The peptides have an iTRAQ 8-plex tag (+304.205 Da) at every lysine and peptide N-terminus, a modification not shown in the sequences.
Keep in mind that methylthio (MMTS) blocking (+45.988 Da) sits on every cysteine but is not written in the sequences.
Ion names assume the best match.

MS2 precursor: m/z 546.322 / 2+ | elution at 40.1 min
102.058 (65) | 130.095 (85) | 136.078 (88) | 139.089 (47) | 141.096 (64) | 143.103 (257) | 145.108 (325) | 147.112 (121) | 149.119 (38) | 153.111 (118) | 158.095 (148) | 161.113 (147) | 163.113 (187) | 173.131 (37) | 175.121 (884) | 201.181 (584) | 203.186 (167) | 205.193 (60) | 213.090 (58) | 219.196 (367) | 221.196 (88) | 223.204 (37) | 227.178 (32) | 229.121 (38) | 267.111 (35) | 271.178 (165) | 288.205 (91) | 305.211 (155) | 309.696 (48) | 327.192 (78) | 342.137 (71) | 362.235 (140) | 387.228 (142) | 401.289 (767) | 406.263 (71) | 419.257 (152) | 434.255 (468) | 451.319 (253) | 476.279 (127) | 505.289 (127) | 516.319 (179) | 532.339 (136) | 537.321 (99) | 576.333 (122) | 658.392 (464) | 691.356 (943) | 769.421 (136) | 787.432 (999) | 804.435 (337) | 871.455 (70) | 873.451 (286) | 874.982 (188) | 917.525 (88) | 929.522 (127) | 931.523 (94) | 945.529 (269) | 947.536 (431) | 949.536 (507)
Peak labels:
158.095,y1-17
175.121,y1
271.178,y2-17
288.205,y2
401.289,y3
406.263,a1
434.255,b1
505.289,b2
516.319,y4
537.321,p-18^2+
576.333,b3
658.392,y6
691.356,b4
804.435,b5
917.525,b6
Ranked matches:
1. EAADIIR 99%
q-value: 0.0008
Residues whose order the peaks leave open: none

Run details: Species listed for the study: Lupinus albus and Lupinus mutabilis. Conditions of this sample: material: embryonic axes; time: 96 h in vitro culture; medium: Heller medium. For digestion, trypsin was used. Note that the instrument was Q Exactive.